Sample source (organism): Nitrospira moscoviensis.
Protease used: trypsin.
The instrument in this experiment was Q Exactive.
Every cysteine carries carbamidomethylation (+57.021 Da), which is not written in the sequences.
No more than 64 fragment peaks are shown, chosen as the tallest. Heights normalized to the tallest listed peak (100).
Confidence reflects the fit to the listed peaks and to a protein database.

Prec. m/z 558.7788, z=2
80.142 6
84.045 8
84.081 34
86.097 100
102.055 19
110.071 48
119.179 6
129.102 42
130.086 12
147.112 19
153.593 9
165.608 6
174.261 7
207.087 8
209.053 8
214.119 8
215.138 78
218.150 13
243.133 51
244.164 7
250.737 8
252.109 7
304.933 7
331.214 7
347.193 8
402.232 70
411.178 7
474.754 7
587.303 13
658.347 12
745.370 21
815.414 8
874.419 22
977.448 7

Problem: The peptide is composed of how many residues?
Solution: It has 11 residues.

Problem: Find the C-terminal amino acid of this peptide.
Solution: The residue is lysine (K).

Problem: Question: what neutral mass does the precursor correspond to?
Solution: Computed: 1115.543 Da. Method: (m/z − 1.00728) × 2.

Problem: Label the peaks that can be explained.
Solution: immonium E-H2O (84.045); immonium K-NH3 (84.081); immonium L/I (86.097); immonium E (102.055); y1-H2O+ (129.102); y1-NH3+ (130.086); y1+ (147.112); a2+ (215.138); y2+ (218.150); b2+ (243.133); y4+ (402.232); y6+ (587.303); y7+ (658.347); y8+ (745.370); y9+ (874.419)

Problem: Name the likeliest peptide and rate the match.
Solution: LEESAGQPSAK (99%)

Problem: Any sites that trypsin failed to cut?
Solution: None present.

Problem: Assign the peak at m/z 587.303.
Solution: The ion observed at m/z 587.303 is y6+. It represents the last 6 residues (GQPSAK), charge 1+.

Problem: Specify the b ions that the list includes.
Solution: b2.